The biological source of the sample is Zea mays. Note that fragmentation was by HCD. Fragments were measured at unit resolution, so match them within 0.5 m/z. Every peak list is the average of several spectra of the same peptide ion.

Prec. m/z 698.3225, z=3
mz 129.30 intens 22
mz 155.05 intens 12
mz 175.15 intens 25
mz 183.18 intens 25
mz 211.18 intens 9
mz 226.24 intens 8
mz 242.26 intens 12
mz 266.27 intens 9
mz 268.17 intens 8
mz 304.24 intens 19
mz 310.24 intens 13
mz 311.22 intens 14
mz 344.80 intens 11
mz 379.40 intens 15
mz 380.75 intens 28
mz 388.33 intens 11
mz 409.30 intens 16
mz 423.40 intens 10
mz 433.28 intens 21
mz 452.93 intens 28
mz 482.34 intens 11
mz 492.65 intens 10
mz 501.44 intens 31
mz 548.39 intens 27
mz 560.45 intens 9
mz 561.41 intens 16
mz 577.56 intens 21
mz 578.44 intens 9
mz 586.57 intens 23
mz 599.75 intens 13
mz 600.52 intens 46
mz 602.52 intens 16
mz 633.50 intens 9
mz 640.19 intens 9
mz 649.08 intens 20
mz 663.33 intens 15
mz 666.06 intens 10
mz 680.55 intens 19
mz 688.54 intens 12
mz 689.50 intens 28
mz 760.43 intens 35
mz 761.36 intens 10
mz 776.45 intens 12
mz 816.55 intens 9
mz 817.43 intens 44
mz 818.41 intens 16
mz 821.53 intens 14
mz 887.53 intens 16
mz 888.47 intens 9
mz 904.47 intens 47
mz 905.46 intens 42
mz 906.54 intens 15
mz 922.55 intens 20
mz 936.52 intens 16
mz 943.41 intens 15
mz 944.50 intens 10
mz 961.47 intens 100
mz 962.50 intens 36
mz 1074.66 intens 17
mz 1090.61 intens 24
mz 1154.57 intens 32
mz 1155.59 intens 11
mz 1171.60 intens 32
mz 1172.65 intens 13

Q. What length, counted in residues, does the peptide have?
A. Residues: 19.

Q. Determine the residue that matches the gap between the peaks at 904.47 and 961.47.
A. A difference of 57.00 is observed; it matches glycine (G), residue mass 57.02.

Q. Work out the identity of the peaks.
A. y(9) 961.47, y(8) 904.47, y(7) 817.43, y(9) isotope 962.50, y(6) 760.43, y(11)-NH3 1154.57, y(11) 1171.60, b(9)-H2O++ 501.44, y(8)++ or b(8)-H2O++ 452.93, y(6)++ 380.75, y(4) 548.39, b(2)-NH3 183.18, y(1) 175.15, y(11)++ or b(11)-H2O++ 586.57, y(3) 433.28, b(8) 922.55, y(2) 304.24, y(10) 1074.66, y(7)++ 409.30, y(7) isotope 818.41, y(9)-H2O 943.41, y(5) 663.33, b(3)-NH3 311.22, y(11) isotope 1172.65, b(3)-H2O 310.24, b(7)-NH3 776.45, y(11)-NH3 isotope 1155.59, y(6) isotope 761.36, y(9)-H2O isotope 944.50, b(4)-H2O 423.40, b(5)-H2O 560.45

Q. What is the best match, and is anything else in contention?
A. QAQIHQSEPLGSGPDDEER
Confidence: confident

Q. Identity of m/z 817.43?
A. m/z 817.43 corresponds to y(7), i.e. the last 7 residues (GPDDEER), charge 1+.